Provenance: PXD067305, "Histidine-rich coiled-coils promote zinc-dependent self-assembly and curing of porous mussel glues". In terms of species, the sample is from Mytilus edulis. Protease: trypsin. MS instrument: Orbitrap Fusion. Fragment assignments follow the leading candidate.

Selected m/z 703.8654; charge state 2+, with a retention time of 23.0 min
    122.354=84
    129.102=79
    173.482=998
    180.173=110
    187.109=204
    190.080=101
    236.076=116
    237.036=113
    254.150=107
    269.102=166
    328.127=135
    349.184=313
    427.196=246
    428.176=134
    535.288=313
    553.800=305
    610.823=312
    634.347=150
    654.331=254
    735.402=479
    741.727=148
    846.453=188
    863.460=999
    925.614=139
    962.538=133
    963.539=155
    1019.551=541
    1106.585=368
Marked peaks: y3 (349.184) | y4 (535.288) | y5 (634.347) | y6 (735.402) | y7 (863.460) | y8 (962.538) | y9 (1019.551) | y10 (1106.585) | y10++ (553.800) | y11++ (610.823) | y12++ (654.331) | b2 (187.109) | b5-H2O (427.196) | b5-NH3 (428.176) | y8 iso1 (963.539)
ID: VSNSGVQTVK[+58.0055]SSR (75%)
Precursor neutral mass: 1405.716 Da